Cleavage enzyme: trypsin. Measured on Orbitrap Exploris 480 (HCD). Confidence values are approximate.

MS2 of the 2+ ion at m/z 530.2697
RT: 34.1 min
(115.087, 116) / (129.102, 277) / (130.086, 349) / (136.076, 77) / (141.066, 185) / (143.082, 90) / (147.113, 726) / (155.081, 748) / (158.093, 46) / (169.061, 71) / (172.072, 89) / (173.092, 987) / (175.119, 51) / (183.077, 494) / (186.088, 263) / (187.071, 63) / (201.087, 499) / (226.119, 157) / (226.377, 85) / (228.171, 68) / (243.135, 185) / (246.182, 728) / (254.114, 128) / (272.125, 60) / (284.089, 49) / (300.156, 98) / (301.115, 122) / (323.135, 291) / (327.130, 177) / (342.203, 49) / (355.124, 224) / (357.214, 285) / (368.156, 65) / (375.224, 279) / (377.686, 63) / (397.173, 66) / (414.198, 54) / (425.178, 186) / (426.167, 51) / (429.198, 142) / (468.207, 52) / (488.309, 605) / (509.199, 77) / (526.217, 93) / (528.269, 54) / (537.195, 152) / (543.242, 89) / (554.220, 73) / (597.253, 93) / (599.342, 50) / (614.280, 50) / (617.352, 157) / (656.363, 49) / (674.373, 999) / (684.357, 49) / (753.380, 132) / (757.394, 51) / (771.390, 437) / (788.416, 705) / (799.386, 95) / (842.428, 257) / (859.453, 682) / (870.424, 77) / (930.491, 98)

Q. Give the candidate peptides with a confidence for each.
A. EAANGELEVK, confident, 99%

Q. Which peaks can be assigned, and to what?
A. 115.087 is int AA-CO, 129.102 is y1-H2O, 130.086 is y1-NH3, 143.082 is int AA, 147.113 is y1, 158.093 is int AN-CO, 169.061 is int GE-H2O, 172.072 is int NG, 173.092 is a2, 183.077 is b2-H2O, 186.088 is int AN, 187.071 is int GE, 201.087 is b2, 228.171 is y2-H2O, 243.135 is int EL, 246.182 is y2, 254.114 is b3-H2O, 272.125 is b3, 300.156 is int GEL, 301.115 is int NGE, 342.203 is int LEV, 357.214 is y3-H2O, 368.156 is b4-H2O, 375.224 is y3, 414.198 is int NGEL, 425.178 is b5-H2O, 426.167 is b5-NH3, 429.198 is int GELE, 488.309 is y4, 554.220 is b6-H2O, 599.342 is y5-H2O, 617.352 is y5, 656.363 is y6-H2O, 674.373 is y6, 771.390 is y7-NH3, 788.416 is y7, 842.428 is y8-NH3, 859.453 is y8, 930.491 is y9

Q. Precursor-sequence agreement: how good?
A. The error is +0.4 ppm relative to the theoretical m/z of 530.2695.